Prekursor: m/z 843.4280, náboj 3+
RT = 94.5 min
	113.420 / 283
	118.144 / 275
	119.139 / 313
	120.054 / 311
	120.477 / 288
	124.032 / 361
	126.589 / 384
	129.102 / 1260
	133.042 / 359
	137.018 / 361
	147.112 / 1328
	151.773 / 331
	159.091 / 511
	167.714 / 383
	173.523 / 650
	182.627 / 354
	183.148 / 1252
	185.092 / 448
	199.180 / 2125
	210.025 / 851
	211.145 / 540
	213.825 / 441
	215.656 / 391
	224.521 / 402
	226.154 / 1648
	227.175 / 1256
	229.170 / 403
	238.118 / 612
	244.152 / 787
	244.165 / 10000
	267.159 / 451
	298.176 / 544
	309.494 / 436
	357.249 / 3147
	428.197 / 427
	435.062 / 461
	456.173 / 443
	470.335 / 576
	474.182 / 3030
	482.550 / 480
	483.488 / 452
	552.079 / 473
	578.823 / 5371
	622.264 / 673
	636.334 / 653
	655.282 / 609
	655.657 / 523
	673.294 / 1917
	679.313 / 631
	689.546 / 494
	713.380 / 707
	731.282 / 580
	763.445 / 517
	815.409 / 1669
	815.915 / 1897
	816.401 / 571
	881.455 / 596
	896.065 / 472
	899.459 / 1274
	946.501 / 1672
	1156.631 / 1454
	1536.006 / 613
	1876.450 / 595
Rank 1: LLPSASGSWPSSSDPLSC[Carbamidomethyl]QTLLPK
Match confidence: 0.90
Formula: C111H178N28O37S
Calculated mass: 2527.2628 Da
Precursor error: -0.3 ppm
Taxon: Equus caballus
Assignments: y2 at 244.165, y10^2 at 578.823, y3 at 357.249, PSSSD internal at 474.182, a2 at 199.180, y15^2 iso1 at 815.915, y8 at 946.501, y15^2 at 815.409, y2-H2O at 226.154, y10 at 1156.631, y1 at 147.112, b9 at 899.459, y1-H2O at 129.102, b2 at 227.175, LP-CO internal at 183.148, b8 at 713.380, y11^2 at 636.334, b9-H2O at 881.455, y4 at 470.335, LPS internal at 298.176, LP internal at 211.145, imm. W at 159.091, PS internal at 185.092, imm. C(cam) at 133.042

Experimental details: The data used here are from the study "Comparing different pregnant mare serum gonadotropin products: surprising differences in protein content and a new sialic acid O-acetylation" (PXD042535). Sampled organism(s): Equus caballus. 50 µg of each product digested by modified FASP (3K MWCO filter, DTT reduction, iodoacetamide alkylation) with trypsin or GluC for 16 h, C18 ZipTip desalting; LC-MS/MS on Q Exactive. Sample details: material: pregnant mare serum gonadotropin product; product: company C. Protease: trypsin. The instrument used was Q Exactive.